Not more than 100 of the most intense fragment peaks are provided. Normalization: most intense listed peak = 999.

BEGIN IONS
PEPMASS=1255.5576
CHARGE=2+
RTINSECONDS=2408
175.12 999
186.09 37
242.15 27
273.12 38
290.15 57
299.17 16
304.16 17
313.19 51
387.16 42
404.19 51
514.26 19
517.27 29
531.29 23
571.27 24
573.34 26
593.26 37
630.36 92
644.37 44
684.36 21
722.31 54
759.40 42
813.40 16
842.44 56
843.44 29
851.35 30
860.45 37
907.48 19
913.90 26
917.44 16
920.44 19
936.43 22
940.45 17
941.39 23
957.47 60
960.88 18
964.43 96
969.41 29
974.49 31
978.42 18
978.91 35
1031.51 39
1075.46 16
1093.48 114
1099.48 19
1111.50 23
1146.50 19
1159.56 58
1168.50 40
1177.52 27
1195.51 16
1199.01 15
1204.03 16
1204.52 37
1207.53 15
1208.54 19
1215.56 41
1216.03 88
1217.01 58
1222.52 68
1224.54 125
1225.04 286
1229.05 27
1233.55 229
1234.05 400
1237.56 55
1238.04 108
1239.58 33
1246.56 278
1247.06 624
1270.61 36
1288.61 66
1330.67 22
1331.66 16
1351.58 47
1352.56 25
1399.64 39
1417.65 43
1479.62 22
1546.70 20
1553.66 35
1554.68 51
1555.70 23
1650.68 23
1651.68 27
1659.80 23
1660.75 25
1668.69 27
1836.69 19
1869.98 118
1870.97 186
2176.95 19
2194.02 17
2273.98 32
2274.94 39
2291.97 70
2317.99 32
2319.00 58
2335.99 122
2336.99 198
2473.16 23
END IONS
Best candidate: IAQLEEELEEEQGNTELINDR with a calcium ion in place of two protons (+37.947 Da); the site is not settled
Match confidence: 0.90
Source protein: Myosin-9 (MYH9, P35579) | Organism: Homo sapiens | Observed mass: 2509.101 Da
Identified fragments: 175.12 y1, 290.15 y2, 404.19 y3, 517.27 y4, 630.36 y5, 759.40 y6, 860.45 y7, 974.49 y8, 1031.51 y9, 1159.56 y10, 1288.61 y11, 1417.65 y12, 1546.70 y13, 1659.80 y14, 1099.48 y18++, 1199.01 y20++, 313.19 b3, 593.26 b5, 722.31 b6, 851.35 b7, 964.43 b8, 1093.48 b9, 1222.52 b10, 1351.58 b11, 1479.62 b12, 1650.68 b14, 2335.99 b20, 273.12 y2-NH3, 387.16 y3-NH3, 842.44 y7-H2O, 957.47 y8-NH3, 571.27 y10-H2O++, 1270.61 y11-H2O, 1399.64 y12-H2O, 1075.46 b9-H2O, 1204.52 b10-H2O, 2317.99 b20-H2O, 2319.00 b20-NH3, 1246.56 prec-H2O++, 1247.06 prec-NH3++, 186.09 internal QG, 242.15 internal QL, 1651.68 b14 isotope, 2336.99 b20 isotope

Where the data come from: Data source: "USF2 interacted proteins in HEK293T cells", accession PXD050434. The sample originates from Homo sapiens. Sample conditions: strain: HEK293T; material: cells; genotype: overexpression of GFP-USF2; treatment: GFP-Trap pull-down (bait GFP-USF2); extract: GFP-Trap eluate. Enzymatic digestion was performed using trypsin. Setup: Orbitrap Exploris 240, HCD.